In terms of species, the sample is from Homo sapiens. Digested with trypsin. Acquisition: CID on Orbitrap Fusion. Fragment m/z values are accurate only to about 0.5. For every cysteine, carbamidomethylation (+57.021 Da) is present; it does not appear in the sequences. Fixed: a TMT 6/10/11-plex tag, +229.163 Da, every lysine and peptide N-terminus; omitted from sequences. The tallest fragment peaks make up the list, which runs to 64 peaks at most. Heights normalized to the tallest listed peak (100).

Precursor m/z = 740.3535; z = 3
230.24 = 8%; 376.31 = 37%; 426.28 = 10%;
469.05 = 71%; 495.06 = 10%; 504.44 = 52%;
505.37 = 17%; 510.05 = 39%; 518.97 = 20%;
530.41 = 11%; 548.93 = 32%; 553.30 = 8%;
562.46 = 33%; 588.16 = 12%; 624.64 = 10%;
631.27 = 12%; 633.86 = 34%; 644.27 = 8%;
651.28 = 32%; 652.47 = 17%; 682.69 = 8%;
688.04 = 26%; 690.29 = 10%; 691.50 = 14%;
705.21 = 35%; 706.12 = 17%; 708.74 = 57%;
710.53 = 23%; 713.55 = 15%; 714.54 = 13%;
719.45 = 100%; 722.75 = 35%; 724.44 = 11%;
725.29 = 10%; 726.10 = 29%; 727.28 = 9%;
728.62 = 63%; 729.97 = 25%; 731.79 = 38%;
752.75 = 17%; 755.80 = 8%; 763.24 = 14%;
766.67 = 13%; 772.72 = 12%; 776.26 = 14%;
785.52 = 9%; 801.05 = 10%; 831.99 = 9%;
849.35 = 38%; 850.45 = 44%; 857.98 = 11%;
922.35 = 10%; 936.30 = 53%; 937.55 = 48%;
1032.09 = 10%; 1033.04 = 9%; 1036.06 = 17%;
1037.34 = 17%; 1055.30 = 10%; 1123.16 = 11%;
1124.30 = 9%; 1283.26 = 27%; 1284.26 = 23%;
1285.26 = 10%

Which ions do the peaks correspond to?
y1 (376.31); y2 (504.44); y3 (651.28); y6 (936.30); y6^2 (469.05); y7^2 (548.93); y10^2 (728.62); b5 (763.24); b6 (850.45); b7^2 (518.97); b8^2 (562.46); b14^2 (922.35); b3-H2O (631.27); b8-H2O^2 (553.30); b13-H2O^2 (849.35); y2+i (505.37); y3+i (652.47)

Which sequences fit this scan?
1) VCCGGSWSCPSTFQK (99%)

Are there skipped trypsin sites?
No, none.

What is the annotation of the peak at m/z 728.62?
Ion: y10^2. m/z: 728.62. Corresponds to the last 10 residues (SWSCPSTFQK), charge 2+.

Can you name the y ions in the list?
y1, y2, y3, y6, y7 and y10.

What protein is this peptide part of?
Uncharacterized protein C11orf52 (C11orf52, Q96A22), residues 5 to 19.